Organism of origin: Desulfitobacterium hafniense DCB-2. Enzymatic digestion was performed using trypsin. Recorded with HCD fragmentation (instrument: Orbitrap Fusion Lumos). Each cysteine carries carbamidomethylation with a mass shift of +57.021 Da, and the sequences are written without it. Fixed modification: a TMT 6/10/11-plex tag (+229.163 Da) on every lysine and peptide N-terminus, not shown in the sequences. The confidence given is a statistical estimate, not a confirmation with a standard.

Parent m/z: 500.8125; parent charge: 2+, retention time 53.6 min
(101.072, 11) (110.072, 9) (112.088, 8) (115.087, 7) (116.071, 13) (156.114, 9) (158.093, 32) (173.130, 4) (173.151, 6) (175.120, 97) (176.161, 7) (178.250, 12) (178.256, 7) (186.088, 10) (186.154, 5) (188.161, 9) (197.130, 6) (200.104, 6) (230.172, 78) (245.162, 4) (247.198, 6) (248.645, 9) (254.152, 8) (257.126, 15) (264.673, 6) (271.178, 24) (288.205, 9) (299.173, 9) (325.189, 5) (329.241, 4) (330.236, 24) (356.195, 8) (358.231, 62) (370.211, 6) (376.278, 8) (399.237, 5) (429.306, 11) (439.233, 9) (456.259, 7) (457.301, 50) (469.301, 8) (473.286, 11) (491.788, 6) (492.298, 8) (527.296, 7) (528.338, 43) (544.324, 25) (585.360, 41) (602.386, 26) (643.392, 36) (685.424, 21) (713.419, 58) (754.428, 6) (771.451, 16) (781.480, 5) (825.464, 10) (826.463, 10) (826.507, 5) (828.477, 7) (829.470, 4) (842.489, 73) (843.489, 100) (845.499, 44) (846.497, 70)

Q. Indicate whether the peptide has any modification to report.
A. Negative.

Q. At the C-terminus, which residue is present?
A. Arginine [R].

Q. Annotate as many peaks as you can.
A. 175.120 y1, 288.205 y2, 473.286 y4, 544.324 y5, 643.392 y6, 358.231 b1, 457.301 b2, 528.338 b3, 585.360 b4, 713.419 b5, 826.507 b6, 158.093 y1-NH3, 271.178 y2-NH3, 399.237 y3-NH3, 456.259 y4-NH3, 527.296 y5-NH3, 330.236 a1, 429.306 a2, 685.424 a5, 492.298 precursor-NH3 2+, 186.088 int. GQ, 257.126 int. AGQ, 299.173 int. GQL, 356.195 int. VAGQ, 370.211 int. AGQL, 101.072 Q immonium, 112.088 R-NH3 immonium, 230.172 intact tag

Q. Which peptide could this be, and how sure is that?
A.
#1 QVAGQLR | 0.99

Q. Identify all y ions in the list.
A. y1, y2, y4, y5 and y6.

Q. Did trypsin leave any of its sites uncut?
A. No, none.

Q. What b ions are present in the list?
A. b1, b2, b3, b4, b5 and b6.